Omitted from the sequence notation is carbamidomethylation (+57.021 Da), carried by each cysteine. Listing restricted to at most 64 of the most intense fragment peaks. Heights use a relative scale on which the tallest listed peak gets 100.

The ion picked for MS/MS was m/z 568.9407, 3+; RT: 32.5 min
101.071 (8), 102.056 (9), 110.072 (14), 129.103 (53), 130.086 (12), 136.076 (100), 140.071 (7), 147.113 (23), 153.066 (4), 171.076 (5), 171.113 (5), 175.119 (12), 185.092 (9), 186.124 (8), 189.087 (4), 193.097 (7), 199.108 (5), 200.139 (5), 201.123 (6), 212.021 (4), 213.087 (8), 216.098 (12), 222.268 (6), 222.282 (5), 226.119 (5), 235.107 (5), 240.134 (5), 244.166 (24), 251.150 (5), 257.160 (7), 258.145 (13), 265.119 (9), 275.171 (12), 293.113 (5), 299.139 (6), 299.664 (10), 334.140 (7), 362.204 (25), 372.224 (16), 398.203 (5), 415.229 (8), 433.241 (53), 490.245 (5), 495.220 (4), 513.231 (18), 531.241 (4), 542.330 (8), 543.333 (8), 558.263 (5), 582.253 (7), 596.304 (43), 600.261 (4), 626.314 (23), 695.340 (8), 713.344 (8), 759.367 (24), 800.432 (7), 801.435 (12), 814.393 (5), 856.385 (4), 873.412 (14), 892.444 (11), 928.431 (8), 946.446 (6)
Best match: Q(deam)TGKDISTNYYASQK [very high, 99%]
Molecular formula: C73H113N19O28
Monoisotopic mass: 1703.8002 Da
Mass error: +0.0 ppm
Explained intensity: 68%
Protein match: Endoplasmin (HSP90B1, P14625)
Residues: 668-682
Protein's organism: Homo sapiens
Neutral mass: 1703.800 Da
Residues whose order the peaks leave open: Q1-D5, I6-T8
Ions assigned: immonium Q (101.071), a_1 (102.056), y_1-18 (129.103), y_1-17 (130.086), immonium Y (136.076), y_1 (147.113), internal ST-18 (171.076), internal GK (186.124), internal ST (189.087), internal IS (201.123), b_2-18 (213.087), internal TN (216.098), internal YA (235.107), y_2-18 (257.160), y_2-17 (258.145), y_2 (275.171), y_3 (362.204), b_4-18 (398.203), y_4-18 (415.229), y_4 (433.241), b_5-18 (513.231), b_5 (531.241), y_5 (596.304), b_6-18 (626.314), b_7-18 (713.344), y_6 (759.367), b_8-18 (814.393), y_7-17 (856.385), y_7 (873.412), b_9-18 (928.431), b_9 (946.446)

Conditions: The sample was prepared from Homo sapiens. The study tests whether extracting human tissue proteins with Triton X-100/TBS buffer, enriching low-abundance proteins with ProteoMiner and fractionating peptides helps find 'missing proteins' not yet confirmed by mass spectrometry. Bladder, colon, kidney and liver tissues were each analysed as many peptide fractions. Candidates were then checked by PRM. The sample: material: bladder tissue; method: LC-MS/MS, Q Exactive HF. Peptides were fragmented with HCD.